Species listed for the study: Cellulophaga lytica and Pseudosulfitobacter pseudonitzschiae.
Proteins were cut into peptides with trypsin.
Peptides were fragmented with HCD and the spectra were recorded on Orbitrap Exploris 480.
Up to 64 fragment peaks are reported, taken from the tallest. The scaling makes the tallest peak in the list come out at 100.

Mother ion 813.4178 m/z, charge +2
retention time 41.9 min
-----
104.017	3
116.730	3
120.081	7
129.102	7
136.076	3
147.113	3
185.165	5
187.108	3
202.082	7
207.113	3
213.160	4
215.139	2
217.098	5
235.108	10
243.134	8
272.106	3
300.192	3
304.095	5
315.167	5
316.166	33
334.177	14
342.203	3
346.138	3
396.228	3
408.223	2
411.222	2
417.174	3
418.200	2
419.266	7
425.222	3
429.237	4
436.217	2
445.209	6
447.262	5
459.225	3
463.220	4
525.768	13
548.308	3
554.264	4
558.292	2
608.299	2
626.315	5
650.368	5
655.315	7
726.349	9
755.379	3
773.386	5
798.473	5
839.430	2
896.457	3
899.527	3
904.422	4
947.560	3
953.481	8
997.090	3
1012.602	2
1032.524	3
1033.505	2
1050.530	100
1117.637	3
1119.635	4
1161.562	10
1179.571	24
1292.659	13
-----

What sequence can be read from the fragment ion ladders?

Precursor neutral mass is 1624.821 Da (m/z 813.4178, charge state 2+).

For the y series, read from the C-terminus and start from water plus a proton (19.018):
y1 147.113: +128.095 = K
y3 425.222: +278.109 = a mass that would fit D + Y, or F + M
y4 554.264: +129.042 = E
y5 655.315: +101.051 = T
y6 726.349: +71.034 = A
y7 839.430: +113.081 = L/I
y8 896.457: +57.027 = G
y9 953.481: +57.024 = G
y10 1050.530: +97.049 = P
y11 1179.571: +129.041 = E
y12 1292.659: +113.088 = L/I
From the last y ion to the intact peptide (MH+): 333.17 = a gap that this step does not resolve

b series | from N-terminus | start H+ (1.007):
b2 235.108: +234.101 = a mass that would fit A + Y, or F + S, or H + P
b3 334.177: +99.069 = V
b4 447.262: +113.085 = L/I

Combined: [234.101]VLEPGGLATE[278.109]K. These steps give only the mass of each gap. Any L could be I.

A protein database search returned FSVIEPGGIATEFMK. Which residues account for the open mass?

234.101 = FS (calculated 234.100)
278.109 = FM (calculated 278.109)
Total: 1624.817 Da calculated, 1624.821 Da from the precursor.

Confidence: 0.99
Peaks accounted for:
| m/z | ion |
|---|---|
| 120.081 | immonium F |
| 129.102 | y1-18 |
| 147.113 | y1 |
| 185.165 | int(VI-28) |
| 187.108 | int(SV) |
| 207.113 | a2 |
| 213.160 | int(VI) |
| 215.139 | int(IE-28) |
| 217.098 | b2-18 |
| 235.108 | b2 |
| 243.134 | int(IE) |
| 300.192 | int(SVI) |
| 316.166 | b3-18 |
| 334.177 | b3 |
| 342.203 | int(VIE) |
| 419.266 | a4 |
| 425.222 | y3 |
| 429.237 | int(SVIE) |
| 447.262 | b4 |
| 525.768 | y10^2 |
| 554.264 | y4 |
| 558.292 | b5-18 |
| 655.315 | y5 |
| 726.349 | y6 |
| 839.430 | y7 |
| 896.457 | y8 |
| 953.481 | y9 |
| 1032.524 | y10-18 |
| 1033.505 | y10-17 |
| 1050.530 | y10 |
| 1161.562 | y11-18 |
| 1179.571 | y11 |
| 1292.659 | y12 |